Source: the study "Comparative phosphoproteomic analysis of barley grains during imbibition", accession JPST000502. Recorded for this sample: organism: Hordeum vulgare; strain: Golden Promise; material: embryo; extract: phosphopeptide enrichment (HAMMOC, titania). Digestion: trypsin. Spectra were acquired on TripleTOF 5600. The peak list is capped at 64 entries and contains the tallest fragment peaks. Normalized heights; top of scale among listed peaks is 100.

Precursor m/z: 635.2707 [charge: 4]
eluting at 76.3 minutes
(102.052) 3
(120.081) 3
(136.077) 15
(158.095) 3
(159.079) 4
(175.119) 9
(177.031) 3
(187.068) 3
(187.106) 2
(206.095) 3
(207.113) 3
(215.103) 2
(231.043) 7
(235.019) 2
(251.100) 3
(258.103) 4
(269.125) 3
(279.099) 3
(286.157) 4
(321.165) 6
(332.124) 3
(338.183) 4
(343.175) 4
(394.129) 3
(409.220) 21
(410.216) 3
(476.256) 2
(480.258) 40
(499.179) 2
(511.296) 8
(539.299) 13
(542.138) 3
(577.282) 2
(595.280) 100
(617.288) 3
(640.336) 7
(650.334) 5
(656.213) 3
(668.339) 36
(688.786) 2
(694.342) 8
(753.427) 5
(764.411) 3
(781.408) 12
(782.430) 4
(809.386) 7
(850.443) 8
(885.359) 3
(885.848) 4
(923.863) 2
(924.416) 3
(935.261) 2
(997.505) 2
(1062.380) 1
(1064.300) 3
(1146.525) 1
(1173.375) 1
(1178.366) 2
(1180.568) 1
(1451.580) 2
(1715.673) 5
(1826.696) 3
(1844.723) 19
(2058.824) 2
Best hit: ERGPVEIC(+305.07)FDYDDVDAAYR
P(correct): 80%
Neutral mass: 2537.054 Da
Fragment ions:
120.081	Imm-F
136.077	Imm-Y
158.095	y1-NH3
175.119	y1
215.103	DV internal
269.125	b2-NH3
279.099	DY internal
338.183	y2
343.175	b3
409.220	y3
480.258	y4
539.299	b5
577.282	y5-H2O
595.280	y5
650.334	b6-H2O
668.339	b6
694.342	y6
753.427	a7
781.408	b7
809.386	y7
924.416	y8
1451.580	b10
1826.696	b13-H2O
1844.723	b13
2058.824	b15